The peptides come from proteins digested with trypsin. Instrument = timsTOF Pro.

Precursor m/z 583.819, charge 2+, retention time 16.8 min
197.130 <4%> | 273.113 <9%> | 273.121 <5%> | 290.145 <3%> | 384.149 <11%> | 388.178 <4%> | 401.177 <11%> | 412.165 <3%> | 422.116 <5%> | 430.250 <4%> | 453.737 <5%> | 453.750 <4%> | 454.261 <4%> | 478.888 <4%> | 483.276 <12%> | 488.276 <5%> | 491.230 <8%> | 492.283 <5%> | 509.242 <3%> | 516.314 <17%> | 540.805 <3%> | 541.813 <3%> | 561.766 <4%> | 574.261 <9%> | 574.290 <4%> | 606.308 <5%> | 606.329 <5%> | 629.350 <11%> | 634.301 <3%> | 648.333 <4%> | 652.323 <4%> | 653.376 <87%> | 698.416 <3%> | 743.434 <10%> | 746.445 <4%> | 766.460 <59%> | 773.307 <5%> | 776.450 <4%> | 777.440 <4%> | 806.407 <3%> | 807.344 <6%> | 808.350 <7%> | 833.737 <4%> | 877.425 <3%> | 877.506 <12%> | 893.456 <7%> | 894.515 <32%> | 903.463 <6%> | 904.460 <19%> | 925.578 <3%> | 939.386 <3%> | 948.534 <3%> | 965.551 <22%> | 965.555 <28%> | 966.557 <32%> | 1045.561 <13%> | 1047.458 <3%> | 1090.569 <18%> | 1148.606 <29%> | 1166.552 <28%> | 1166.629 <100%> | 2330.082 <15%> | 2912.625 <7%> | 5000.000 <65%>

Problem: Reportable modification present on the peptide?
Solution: None to report.

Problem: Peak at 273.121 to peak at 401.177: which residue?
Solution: The separation is 128.056, consistent with glutamine (Q) at residue mass 128.059.

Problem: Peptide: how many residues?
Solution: Residue count: 10.

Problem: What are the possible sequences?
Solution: SNAQLHELVR [99%]

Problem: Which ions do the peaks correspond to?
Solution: 273.121 b3 | 384.149 b4-NH3 | 401.177 b4 | 483.276 y8++ | 516.314 y4 | 634.301 b6-NH3 | 653.376 y5 | 766.460 y6 | 877.506 y7-NH3 | 893.456 b8 | 894.515 y7 | 948.534 y8-NH3 | 965.551 y8 | 1166.629 precursor

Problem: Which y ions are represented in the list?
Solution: y4, y5, y6, y7 and y8.

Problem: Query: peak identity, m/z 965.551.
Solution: m/z 965.551 is due to y8, that is, the last 8 residues (AQLHELVR), charge 1+.